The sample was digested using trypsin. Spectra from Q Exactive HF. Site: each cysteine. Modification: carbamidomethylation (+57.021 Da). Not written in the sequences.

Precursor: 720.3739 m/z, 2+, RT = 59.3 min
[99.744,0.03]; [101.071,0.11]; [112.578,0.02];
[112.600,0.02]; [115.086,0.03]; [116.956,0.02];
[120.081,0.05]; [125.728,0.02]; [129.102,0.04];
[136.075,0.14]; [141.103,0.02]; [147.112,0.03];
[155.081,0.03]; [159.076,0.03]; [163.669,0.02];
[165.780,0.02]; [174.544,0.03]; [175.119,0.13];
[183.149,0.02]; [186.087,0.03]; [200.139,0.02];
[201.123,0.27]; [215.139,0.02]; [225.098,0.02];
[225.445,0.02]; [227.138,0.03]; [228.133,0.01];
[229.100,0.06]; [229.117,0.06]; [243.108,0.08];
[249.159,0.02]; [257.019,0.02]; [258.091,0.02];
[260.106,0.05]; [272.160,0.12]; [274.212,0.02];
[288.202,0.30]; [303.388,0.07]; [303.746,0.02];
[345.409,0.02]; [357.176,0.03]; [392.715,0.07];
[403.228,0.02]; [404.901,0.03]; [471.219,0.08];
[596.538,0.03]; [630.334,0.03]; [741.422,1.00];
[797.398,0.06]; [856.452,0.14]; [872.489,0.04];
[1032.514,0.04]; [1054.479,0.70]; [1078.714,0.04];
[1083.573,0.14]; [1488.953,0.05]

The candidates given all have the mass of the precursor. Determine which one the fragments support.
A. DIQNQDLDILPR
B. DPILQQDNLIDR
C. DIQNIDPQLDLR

Answer C: DIQNIDPQLDLR. The number of matched b and y ions is 5 for A, 2 for B and 9 for C.

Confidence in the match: secure, 99%
Peak annotations: y(6) at 741.422, y(2) at 288.202, a(2) at 201.123, y(7) at 856.452, y(9) at 1083.573, y(1) at 175.119, imm(Q) at 101.071, b(4) at 471.219, internal QN at 243.108, b(2) at 229.117, b(3) at 357.176, y(3) at 403.228, internal NI-CO at 200.139, internal NI at 228.133